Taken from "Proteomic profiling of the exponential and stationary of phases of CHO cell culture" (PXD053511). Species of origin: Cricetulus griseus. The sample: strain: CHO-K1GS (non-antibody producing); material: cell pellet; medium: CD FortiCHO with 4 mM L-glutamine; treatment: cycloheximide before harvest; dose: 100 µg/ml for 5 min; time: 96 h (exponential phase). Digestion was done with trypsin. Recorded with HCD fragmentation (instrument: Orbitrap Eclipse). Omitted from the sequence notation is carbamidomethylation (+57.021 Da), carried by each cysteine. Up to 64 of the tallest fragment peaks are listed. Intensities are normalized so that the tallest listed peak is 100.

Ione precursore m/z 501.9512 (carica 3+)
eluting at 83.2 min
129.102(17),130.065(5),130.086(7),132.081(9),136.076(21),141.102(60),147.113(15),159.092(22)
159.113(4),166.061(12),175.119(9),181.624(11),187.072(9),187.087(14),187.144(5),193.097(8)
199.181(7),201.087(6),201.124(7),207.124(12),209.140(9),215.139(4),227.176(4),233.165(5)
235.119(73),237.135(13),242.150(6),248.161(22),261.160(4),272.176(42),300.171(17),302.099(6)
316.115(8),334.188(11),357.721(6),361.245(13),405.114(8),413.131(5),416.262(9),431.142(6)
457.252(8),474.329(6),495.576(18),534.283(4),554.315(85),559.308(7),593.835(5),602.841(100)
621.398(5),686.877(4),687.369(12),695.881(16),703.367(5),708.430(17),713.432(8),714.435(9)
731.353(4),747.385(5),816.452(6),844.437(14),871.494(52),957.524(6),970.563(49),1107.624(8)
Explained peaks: 147.11: y1, 248.16: y2, 361.25: y3, 474.33: y4, 621.40: y5, 708.43: y6, 871.49: y7, 970.56: y8, 1107.62: y9, 554.32: y9(2+), 602.84: y10(2+), 695.88: y11(2+), 300.17: b2, 534.28: b4, 129.10: y1-18, 130.09: y1-17, 593.84: y10-18(2+), 686.88: y11-18(2+), 687.37: y11-17(2+), 272.18: a2, 187.14: internal LT-28, 199.18: internal LL-28, 207.12: internal PH-28, 209.14: internal HV-28, 215.14: internal LT, 227.18: internal LL, 233.17: internal FL-28, 235.12: internal PH, 237.14: internal HV, 261.16: internal FL, 334.19: internal PHV, 731.35: internal PHVYSF, 136.08: immonium Y, 159.09: immonium W
Call: IWPHVYSFLLTK
Probability correct: 99%
Modified residues: none
Bond coverage: 11 of 11
Protein match: GTP:AMP phosphotransferase AK3, mitochondrial (Ak3, G3HS21)
Residues: 204-215
Organism: Cricetulus griseus
Measured neutral mass: 1502.832 Da
Order not shown by the fragments: none